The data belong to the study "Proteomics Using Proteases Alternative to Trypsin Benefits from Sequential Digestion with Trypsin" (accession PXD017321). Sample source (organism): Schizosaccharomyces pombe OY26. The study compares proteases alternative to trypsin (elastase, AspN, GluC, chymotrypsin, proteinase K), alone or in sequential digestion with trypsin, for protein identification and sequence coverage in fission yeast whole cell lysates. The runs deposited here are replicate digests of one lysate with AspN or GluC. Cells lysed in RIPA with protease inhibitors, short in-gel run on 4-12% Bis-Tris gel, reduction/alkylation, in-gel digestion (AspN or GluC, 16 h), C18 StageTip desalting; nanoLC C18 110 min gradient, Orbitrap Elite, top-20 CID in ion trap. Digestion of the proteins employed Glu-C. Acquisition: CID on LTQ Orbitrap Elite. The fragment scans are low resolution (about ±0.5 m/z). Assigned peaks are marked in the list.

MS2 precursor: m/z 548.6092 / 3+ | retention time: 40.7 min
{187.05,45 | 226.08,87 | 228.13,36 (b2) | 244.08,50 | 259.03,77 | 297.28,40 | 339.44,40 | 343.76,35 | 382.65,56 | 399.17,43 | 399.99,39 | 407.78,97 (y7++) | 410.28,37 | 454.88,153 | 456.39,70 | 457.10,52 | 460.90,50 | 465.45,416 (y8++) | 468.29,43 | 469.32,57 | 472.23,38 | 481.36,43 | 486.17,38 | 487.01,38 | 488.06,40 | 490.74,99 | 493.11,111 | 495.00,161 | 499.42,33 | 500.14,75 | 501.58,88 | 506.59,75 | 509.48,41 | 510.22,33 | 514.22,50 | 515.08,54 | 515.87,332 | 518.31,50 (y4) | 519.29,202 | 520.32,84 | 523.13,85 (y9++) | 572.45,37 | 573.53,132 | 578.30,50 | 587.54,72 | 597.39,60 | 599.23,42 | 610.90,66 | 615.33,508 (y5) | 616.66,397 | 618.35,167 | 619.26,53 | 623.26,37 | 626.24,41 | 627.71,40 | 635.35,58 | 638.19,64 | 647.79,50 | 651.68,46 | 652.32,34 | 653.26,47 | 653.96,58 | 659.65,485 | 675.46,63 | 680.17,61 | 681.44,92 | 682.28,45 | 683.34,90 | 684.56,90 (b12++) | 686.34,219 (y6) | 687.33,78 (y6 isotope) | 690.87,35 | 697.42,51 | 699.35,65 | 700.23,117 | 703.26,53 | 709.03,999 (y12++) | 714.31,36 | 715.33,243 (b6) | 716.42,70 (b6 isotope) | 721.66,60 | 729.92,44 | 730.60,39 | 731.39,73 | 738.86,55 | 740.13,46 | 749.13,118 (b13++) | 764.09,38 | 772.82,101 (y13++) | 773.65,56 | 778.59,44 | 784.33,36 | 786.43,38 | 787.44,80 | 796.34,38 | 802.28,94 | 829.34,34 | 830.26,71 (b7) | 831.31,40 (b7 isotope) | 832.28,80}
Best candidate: VKNEEDDKAPKIEE
Confidence: very high
Modifications: none | Formula: C69H114N18O28 | Theoretical neutral mass: 1642.8050 Da | Matched intensity: 34% | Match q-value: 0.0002 | Protein: Heat shock protein 90 homolog (swo1, P41887) | Location: 227-240 | Protein's organism: Schizosaccharomyces pombe | Measured neutral mass: 1642.806 Da | Residues the ladder does not order: N3-E5, K11-I12